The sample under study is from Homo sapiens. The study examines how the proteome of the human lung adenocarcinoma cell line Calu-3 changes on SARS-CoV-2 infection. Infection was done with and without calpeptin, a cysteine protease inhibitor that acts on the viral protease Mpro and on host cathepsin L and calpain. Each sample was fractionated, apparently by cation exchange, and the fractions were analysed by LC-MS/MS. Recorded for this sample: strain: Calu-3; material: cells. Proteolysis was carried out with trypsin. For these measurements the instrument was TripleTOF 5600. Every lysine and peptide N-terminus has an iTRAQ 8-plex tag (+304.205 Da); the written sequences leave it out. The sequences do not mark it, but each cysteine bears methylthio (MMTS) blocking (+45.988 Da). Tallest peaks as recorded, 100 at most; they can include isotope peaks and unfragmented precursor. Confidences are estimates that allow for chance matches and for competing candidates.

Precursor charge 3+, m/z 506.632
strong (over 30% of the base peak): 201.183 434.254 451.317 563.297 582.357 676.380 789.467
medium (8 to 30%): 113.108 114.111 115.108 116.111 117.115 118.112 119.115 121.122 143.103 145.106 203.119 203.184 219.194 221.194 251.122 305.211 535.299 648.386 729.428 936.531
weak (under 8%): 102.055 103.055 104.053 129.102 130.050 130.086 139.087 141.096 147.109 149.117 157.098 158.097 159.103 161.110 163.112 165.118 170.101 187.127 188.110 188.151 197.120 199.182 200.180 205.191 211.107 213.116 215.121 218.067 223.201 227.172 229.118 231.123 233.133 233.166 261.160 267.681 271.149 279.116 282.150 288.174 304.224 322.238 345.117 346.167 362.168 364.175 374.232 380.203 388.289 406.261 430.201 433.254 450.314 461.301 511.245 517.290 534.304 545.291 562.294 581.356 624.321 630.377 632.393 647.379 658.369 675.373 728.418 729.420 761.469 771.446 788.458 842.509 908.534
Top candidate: EELLFMK, 99%
Modifications: only the fixed ones; Monoisotopic mass: 1516.8785 Da; Intensity explained: 71%; Cleavages seen: 6 of 6; Source protein: Keratin, type I cytoskeletal 18 (KRT18, P05783); Position in protein: 208-214; Organism: Homo sapiens
Annotated peaks:
451.32  y1
582.36  y2
729.43  y3
842.51  y4
434.25  b1
563.30  b2
676.38  b3
789.47  b4
936.53  b5
534.30  y6-NH3++
545.29  b2-H2O
658.37  b3-H2O
771.45  b4-H2O
406.26  a1
535.30  a2
648.39  a3
761.47  a4
908.53  a5
233.17  internal LF-CO
251.12  internal FM-CO
261.16  internal LF
279.12  internal FM
102.06  imm E
104.05  imm M
305.21  cleaved tag
113.11  reporter
114.11  reporter
115.11  reporter
116.11  reporter
117.12  reporter
118.11  reporter
119.12  reporter
121.12  reporter